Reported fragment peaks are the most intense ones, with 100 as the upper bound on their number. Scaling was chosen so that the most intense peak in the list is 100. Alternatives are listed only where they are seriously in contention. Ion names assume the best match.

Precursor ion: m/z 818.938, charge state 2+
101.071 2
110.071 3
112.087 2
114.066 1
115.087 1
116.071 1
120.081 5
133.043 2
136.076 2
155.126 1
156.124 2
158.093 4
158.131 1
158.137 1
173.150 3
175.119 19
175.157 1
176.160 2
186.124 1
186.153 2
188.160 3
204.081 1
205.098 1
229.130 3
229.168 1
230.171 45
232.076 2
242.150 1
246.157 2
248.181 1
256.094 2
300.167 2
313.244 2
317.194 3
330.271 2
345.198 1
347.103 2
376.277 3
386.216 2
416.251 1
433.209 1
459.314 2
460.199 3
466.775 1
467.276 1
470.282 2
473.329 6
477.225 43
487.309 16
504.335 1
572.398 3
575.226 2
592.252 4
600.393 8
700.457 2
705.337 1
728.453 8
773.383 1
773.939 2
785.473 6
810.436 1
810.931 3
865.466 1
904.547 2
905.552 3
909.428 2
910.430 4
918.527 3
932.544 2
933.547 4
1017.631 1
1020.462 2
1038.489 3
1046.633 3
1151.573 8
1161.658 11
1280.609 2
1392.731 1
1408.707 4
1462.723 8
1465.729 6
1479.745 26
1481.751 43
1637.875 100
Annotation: Q immonium at 101.071 | R-NH3 immonium at 112.087 | F immonium at 120.081 | C(cam) immonium at 133.043 | y1-NH3 at 158.093 | y1 at 175.119 | y2-NH3 at 229.130 | cleaved tag at 230.171 | y2 at 246.157 | y3-NH3 at 300.167 | y3 at 317.194 | a1 at 330.271 | DC[Carbamidomethyl]A internal at 347.103 | GFLD internal at 433.209 | a2 at 459.314 | y4-NH3 at 460.199 | b6++ at 466.775 | b6++ isotope at 467.276 | b2-NH3 at 470.282 | y4 at 477.225 | b2 at 487.309 | a3 at 572.398 | y5-NH3 at 575.226 | y5 at 592.252 | b3 at 600.393 | a4 at 700.457 | y6 at 705.337 | b4 at 728.453 | b5 at 785.473 | a6 at 904.547 | y8 at 909.428 | b6 at 932.544 | y9-NH3 at 1020.462
Putative IDs:
  [TMT6plex]-KEIQGFLDC[Carbamidomethyl]AAR | 0.90
  K[TMT6plex]EIQGFLDC[Carbamidomethyl]AAR | 0.10
These differ only in where the modification sits.
Modifications: a TMT 6/10/11-plex tag on the N-terminus and carbamidomethylation on C9 | Elemental formula: C68[13C]4H118N19[15N]O21S | Monoisotopic mass: 1635.8606 Da | Share of listed intensity explained: 41%

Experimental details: The sample originates from Homo sapiens. Sample details: strain: iPSC line with NKX2-1 GFP and SFTPC tdTomato reporters; material: iPSC-derived alveolar epithelial type 2 cells; genotype: doxycycline-inducible KRAS G12D in AAVS1; extract: whole proteome; tmt mix: doxycycline vs vehicle. The protease used was trypsin. The data come from Q Exactive HF-X. Charge deconvolution was applied to those fragments whose charge was readable.